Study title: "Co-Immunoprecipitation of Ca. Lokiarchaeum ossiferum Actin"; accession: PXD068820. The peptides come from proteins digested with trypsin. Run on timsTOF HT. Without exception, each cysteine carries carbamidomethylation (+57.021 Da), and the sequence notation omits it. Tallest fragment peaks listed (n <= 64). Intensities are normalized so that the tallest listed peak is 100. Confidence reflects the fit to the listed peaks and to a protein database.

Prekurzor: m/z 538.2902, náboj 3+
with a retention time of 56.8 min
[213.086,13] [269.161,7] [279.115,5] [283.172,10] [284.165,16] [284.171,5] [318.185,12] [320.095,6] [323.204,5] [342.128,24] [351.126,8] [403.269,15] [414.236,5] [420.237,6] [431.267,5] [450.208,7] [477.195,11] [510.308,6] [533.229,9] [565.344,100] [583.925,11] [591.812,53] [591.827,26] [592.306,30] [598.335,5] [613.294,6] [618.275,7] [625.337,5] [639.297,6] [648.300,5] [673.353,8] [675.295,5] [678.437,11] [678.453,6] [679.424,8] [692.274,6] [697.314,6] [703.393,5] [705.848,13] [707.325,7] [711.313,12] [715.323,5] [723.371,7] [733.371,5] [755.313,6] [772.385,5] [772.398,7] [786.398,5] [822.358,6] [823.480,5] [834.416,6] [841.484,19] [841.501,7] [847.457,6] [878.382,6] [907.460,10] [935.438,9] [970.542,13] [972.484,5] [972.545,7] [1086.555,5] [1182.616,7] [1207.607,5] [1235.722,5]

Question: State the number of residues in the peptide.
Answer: 14 residues.

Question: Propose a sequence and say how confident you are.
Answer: FLGIPDEYLPALHK
Probability correct: 99%

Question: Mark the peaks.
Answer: {"y5": 565.34, "y10^2+": 591.81, "int(PDE)": 342.13, "a4": 403.27, "y8": 970.54, "b3": 318.19, "y6": 678.44, "y5^2+": 283.17, "a8": 907.46, "b8": 935.44, "y10": 1182.62, "int(PDEYL)": 618.28, "y7": 841.50, "b5-18": 510.31, "b6-18": 625.34, "y2": 284.17, "b4": 431.27, "b7": 772.39}